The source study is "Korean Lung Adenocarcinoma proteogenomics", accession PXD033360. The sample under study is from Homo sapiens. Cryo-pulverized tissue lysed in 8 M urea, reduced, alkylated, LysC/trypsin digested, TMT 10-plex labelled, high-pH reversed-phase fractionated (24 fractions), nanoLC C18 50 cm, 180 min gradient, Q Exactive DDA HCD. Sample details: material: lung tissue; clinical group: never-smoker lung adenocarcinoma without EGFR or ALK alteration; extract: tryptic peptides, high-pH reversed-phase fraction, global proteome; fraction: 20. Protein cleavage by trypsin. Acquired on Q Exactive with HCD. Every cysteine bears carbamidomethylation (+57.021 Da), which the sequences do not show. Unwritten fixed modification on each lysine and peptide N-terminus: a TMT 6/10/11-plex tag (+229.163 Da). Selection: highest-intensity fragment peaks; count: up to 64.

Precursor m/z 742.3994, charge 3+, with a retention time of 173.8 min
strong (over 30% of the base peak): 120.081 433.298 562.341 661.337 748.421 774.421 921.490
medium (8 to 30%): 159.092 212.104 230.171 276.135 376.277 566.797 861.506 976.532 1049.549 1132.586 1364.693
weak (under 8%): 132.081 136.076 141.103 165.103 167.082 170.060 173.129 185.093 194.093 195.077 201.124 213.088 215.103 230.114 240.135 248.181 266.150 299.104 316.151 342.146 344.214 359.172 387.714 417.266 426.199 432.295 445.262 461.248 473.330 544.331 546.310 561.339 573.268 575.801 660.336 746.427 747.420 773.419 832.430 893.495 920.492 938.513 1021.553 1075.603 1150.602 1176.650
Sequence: NTTDIFQTVDLWEGK
Posterior probability: 99%
Other candidates: none
Modified residues: only the fixed ones
Molecular formula: C95[13C]8H159N21[15N]2O31
Error: -0.8 ppm
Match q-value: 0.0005
From protein: Transgelin-2 (TAGLN2, P37802)
Species: Homo sapiens
Precursor neutral mass: 2224.176 Da
Cleavage: one end was not made by the enzyme
Order not fixed by the main ion series: none
Peak labels:
376.277	y1
433.298	y2
562.341	y3
748.421	y4
861.506	y5
976.532	y6
1075.603	y7
1176.650	y8
344.214	b1
445.262	b2
546.310	b3
661.337	b4
774.421	b5
921.490	b6
1049.549	b7
1150.602	b8
1364.693	b10
544.331	y3-H2O
1132.586	b8-H2O
417.266	a2
746.427	a5
893.495	a6
1021.553	a7
173.129	internal TV-CO
201.124	internal TV
212.104	internal QT-H2O
215.103	internal VD
230.114	internal QT
276.135	internal FQ
316.151	internal TVD
120.081	immonium F
159.092	immonium W
230.171	intact tag